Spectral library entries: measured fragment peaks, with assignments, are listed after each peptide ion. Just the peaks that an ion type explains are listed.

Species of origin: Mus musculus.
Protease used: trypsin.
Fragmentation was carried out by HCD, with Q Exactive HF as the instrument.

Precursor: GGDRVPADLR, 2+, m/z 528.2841
86.097=7 imm L/I
175.119=14 y1
271.178=3 y2-NH3
288.203=100 y2
369.151=4 b4-NH3
386.177=5 b4
413.748=6 y7++
571.320=8 y5
768.362=55 b8
Assignment confidence: 90%
Alternatives: GGDRVPADIR, 10%